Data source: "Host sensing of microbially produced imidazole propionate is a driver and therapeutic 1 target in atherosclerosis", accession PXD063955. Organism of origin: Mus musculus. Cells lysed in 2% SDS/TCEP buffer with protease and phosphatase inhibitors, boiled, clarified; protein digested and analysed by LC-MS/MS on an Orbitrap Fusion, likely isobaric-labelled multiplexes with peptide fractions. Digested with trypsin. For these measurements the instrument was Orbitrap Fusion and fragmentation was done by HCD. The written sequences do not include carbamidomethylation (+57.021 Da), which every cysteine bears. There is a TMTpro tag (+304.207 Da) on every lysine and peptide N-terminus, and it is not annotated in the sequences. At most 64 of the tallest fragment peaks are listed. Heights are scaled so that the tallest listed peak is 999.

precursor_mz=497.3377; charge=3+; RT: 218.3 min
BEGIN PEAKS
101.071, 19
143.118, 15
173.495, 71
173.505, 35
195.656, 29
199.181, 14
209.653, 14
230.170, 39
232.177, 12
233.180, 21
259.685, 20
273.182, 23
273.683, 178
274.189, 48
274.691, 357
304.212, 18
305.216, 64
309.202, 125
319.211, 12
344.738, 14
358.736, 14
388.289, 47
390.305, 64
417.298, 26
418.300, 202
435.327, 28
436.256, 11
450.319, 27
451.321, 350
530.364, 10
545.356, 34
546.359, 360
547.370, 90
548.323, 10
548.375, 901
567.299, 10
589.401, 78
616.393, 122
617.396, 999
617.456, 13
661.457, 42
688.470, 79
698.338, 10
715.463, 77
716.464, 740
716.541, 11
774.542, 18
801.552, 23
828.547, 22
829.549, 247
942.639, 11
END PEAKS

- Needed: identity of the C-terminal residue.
  That is lysine (K).

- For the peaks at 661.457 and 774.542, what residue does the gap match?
  The observed gap, 113.085, agrees with the residue mass of leucine or isoleucine (L/I), 113.084.

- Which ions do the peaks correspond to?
  y1 +K = 451.321, y2 +P = 548.375, y2(2+) = 274.691, y3 +L = 661.457, y4 +L = 774.542, b1 +I = 418.300, b2 +Q = 546.359, b3 +A = 617.396, b4 +V = 716.464, b5 +L = 829.549, b6 +L = 942.639, y2-H2O = 530.364, a1 = 390.305, a3 = 589.401, a4 = 688.470, a5 = 801.552, imm(Q) = 101.071, whole tag = 305.216

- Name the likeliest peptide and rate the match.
  1. IQAVLLPK [very strong]

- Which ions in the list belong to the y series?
  y1, y2, y3 and y4.

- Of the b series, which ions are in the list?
  b1, b2, b3, b4, b5 and b6.